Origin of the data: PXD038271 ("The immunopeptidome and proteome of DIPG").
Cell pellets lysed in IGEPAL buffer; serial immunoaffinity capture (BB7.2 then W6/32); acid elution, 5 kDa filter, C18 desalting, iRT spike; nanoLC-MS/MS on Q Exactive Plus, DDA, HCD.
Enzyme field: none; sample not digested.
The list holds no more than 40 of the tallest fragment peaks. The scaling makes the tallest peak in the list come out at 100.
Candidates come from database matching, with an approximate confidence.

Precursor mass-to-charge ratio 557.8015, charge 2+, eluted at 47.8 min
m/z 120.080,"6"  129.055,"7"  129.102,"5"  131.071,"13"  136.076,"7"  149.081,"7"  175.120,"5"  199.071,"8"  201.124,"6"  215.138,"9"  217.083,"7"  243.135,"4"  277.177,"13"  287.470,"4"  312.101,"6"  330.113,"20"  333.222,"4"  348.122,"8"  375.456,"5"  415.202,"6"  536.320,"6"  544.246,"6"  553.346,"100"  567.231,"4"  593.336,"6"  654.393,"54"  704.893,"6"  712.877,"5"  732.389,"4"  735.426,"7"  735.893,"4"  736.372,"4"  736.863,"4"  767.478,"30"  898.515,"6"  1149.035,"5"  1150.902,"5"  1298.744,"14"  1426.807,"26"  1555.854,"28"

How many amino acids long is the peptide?
Number of residues: 10.

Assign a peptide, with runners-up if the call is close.
ESMLTPPIAR
Confidence in the match: 99%
Other contenders: none found

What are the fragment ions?
175.120 [y1]; 553.346 [y5]; 277.177 [y5^2]; 654.393 [y6]; 767.478 [y7]; 898.515 [y8]; 217.083 [b2]; 348.122 [b3]; 536.320 [y5-NH3]; 199.071 [b2-H2O]; 330.113 [b3-H2O]; 544.246 [b5-H2O]; 215.138 [int. LT]

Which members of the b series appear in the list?
b2 and b3.